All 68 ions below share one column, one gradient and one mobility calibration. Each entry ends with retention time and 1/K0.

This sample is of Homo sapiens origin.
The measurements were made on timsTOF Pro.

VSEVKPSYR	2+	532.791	18.1	0.909
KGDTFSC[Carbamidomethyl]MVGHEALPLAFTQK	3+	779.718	67.5	0.979
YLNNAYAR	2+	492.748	25.5	0.871
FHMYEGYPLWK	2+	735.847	63.0	1.016
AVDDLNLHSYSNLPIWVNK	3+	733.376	77.1	0.907
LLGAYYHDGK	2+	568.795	30.2	0.927
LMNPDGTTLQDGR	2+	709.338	38.3	0.979
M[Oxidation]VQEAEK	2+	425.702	0.8	0.785
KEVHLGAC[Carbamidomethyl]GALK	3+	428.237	22.8	0.806
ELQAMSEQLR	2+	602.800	40.6	0.918
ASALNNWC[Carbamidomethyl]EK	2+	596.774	33.6	0.925
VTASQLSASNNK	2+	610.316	21.1	0.936
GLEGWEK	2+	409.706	32.0	0.757
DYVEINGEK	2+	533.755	34.5	0.858
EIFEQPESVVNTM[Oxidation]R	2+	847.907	53.1	1.079
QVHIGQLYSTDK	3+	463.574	36.5	0.767
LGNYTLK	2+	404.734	29.8	0.765
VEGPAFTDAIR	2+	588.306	50.3	0.932
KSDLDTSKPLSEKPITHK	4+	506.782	23.3	0.862
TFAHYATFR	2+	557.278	34.3	0.887
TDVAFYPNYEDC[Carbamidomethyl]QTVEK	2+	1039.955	55.4	1.178
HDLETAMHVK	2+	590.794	24.6	0.913
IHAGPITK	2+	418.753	17.8	0.779
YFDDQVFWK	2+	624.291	67.7	0.923
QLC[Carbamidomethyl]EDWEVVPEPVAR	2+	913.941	68.4	1.105
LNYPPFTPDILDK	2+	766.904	79.9	1.020
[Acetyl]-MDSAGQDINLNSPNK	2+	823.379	54.2	1.128
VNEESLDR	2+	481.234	20.6	0.815
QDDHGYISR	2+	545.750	26.2	0.876
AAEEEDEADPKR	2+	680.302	12.1	0.932
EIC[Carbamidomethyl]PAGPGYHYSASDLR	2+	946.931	43.9	1.120
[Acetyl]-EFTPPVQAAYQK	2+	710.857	59.5	0.979
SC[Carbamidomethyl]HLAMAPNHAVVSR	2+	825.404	28.2	1.083
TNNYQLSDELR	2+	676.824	42.3	0.986
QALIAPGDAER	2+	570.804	34.7	0.924
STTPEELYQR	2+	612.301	34.1	0.930
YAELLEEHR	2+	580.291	33.0	0.918
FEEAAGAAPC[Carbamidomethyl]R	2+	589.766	26.2	0.917
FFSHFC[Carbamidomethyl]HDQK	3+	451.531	24.1	0.764
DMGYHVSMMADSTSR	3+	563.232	45.5	0.804
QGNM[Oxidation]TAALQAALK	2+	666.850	42.0	0.971
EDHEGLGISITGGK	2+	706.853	43.0	0.984
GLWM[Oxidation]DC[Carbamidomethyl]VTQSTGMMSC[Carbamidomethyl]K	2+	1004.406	60.9	1.153
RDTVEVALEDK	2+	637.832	32.9	0.957
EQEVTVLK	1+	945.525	30.8	1.243
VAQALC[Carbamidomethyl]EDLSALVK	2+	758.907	73.6	1.025
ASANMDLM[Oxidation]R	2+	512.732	25.1	0.849
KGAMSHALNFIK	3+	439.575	36.1	0.817
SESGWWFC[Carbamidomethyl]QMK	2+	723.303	68.8	0.985
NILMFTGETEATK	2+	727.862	60.4	1.006
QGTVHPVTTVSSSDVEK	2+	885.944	30.2	1.132
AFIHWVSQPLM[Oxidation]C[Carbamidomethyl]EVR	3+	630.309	63.3	0.856
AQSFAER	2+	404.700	11.2	0.763
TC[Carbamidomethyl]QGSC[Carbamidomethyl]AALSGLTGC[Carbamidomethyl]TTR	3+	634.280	44.7	0.943
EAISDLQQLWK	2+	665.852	72.4	0.982
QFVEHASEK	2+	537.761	10.7	0.866
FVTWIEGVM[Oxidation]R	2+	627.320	63.4	0.910
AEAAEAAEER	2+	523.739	12.7	0.846
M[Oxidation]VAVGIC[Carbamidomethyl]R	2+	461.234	30.3	0.806
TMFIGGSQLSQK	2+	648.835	47.0	0.990
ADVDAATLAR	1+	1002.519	32.9	1.148
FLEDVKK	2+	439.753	24.7	0.802
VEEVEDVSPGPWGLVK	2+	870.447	70.8	1.093
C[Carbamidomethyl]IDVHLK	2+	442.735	28.1	0.814
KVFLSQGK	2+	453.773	15.0	0.819
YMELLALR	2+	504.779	67.7	0.873
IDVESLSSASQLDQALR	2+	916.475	73.5	1.110
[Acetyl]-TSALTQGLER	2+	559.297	57.1	0.921